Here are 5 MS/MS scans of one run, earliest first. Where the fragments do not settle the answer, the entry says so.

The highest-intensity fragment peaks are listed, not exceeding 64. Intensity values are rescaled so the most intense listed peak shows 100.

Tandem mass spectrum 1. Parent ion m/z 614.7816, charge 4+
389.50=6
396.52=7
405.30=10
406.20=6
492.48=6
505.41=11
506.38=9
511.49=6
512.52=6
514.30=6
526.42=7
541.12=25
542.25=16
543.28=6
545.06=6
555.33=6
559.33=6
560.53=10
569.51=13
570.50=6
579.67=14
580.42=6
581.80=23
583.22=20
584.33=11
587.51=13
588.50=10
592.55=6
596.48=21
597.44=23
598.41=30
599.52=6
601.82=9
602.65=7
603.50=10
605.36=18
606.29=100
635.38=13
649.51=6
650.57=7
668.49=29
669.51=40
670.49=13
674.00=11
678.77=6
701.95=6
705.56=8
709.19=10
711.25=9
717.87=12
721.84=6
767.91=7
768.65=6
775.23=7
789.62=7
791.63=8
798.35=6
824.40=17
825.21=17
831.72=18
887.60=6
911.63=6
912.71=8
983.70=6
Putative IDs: unidentified

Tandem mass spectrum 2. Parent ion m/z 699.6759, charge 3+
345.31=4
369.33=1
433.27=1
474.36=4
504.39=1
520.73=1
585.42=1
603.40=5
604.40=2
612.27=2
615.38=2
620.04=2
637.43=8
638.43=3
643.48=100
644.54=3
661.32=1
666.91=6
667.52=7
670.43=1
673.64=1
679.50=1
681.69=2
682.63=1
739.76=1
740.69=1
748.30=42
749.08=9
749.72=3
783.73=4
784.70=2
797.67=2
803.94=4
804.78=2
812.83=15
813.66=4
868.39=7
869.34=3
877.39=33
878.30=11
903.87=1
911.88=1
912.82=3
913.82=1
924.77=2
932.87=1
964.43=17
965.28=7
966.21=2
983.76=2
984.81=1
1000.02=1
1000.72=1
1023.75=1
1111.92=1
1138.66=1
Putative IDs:
1. VAC(pam)EEPPFIENGAANLHSK - 75%
Interpreted peaks: {"748.30": "y14 2+", "877.39": "y16 2+", "964.43": "y17 2+", "812.83": "y15 2+", "637.43": "y17-H2O 3+ or y17-NH3 3+", "666.91": "y18 3+", "603.40": "b5", "345.31": "b3", "474.36": "b4", "604.40": "b5 iso1"}

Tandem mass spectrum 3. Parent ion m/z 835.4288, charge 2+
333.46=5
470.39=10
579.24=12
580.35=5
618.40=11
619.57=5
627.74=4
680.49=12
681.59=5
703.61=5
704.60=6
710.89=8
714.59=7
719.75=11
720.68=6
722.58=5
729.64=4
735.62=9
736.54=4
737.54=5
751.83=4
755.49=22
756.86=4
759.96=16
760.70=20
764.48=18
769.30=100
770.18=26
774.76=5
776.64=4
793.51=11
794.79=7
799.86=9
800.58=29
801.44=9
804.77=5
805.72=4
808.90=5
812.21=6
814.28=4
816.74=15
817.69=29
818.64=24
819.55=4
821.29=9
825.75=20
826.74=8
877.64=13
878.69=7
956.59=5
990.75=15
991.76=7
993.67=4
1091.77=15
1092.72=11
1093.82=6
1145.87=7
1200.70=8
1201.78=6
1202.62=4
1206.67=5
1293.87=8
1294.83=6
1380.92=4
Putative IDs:
1. TVIRPFYLTN(deam)SSGVD - 98%
Mods: deamidation on N10 | Bond coverage: 11 of 14
Interpreted peaks: {"769.30": "b14 2+", "1091.77": "b9", "990.75": "b8", "877.64": "b7", "680.49": "y7", "579.24": "y6", "1092.72": "b9 iso1", "719.75": "b13 2+", "793.51": "y8", "470.39": "b4", "735.62": "y13 2+", "1200.70": "y11", "1293.87": "b11", "991.76": "b8 iso1", "878.69": "b7 iso1", "714.59": "b6", "1294.83": "b11 iso1", "1201.78": "y11 iso1", "580.35": "y6 iso1", "681.59": "y7 iso1", "1206.67": "b10", "956.59": "y9", "1380.92": "b12"}

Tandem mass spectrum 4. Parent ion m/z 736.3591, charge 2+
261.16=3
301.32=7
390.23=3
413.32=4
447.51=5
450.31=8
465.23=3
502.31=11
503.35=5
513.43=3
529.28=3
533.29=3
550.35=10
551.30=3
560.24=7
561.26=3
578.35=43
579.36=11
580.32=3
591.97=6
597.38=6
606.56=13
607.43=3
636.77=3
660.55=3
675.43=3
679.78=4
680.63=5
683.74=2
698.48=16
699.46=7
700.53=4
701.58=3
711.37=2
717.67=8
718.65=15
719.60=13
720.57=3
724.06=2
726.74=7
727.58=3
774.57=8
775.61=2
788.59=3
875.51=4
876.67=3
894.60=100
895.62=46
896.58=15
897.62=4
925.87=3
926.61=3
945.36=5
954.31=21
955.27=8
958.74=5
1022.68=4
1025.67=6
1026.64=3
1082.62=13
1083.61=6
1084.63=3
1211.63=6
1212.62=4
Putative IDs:
1. IFEGMPVTFTC(pam)R - 70%
Interpreted peaks: {"894.60": "y7", "895.62": "y7 iso1", "578.35": "b5", "698.48": "y5", "606.56": "y10 2+", "1082.62": "y9", "550.35": "a5", "450.31": "y3", "774.57": "b7", "699.46": "y5 iso1", "597.38": "y4", "1083.61": "y9 iso1", "1211.63": "y10", "1025.67": "y8", "875.51": "b8", "1212.62": "y10 iso1", "1022.68": "b9", "261.16": "b2", "675.43": "b6", "390.23": "b3", "876.67": "b8 iso1", "1026.64": "y8 iso1", "513.43": "y8 2+", "775.61": "b7 iso1"}

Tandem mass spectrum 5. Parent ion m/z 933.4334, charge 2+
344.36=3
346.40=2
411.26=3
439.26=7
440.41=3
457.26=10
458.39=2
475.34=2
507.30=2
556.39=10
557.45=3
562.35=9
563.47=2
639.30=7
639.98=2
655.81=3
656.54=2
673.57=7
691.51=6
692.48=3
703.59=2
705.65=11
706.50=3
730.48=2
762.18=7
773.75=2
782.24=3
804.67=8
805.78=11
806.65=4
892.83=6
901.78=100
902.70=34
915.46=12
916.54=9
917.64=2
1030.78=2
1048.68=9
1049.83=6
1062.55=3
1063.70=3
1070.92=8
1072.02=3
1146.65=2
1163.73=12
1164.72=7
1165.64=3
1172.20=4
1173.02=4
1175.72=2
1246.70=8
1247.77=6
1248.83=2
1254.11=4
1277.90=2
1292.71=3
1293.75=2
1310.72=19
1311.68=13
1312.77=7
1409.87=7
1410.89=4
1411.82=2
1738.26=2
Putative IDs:
1. C(pyrocam)LSLVM(ox)DDEIESEAKK - 75%
Interpreted peaks: {"1310.72": "y11", "1311.68": "y11 iso1", "1163.73": "y10", "915.46": "b8-H2O", "705.65": "y12 2+", "805.78": "y14 2+", "457.26": "b4", "556.39": "b5", "1048.68": "y9", "562.35": "y5", "804.67": "y7", "1164.72": "y10 iso1", "762.18": "y13 2+", "1409.87": "y12", "439.26": "b4-H2O", "673.57": "y6-H2O", "691.51": "y6", "1049.83": "y9 iso1", "1410.89": "y12 iso1", "1062.55": "b9", "557.45": "b5 iso1", "692.48": "y6 iso1", "1292.71": "y11-H2O", "440.41": "b4-H2O iso1", "1063.70": "b9 iso1", "344.36": "b3", "1146.65": "y10-NH3", "703.59": "b6", "346.40": "y3", "1175.72": "b10", "1030.78": "y9-H2O", "563.47": "y5 iso1", "475.34": "y4"}

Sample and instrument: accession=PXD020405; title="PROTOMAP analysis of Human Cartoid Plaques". Species sampled: Homo sapiens. Experimental condition: material: carotid atherosclerotic plaque tissue; clinical group: carotid atherosclerosis; method: SDS-PAGE in-gel tryptic digest, label-free LC-MS/MS; fraction: gel band 6. Peptides were produced with trypsin as the protease. Fragmentation | CID. Fragment m/z values are accurate only to about 0.5.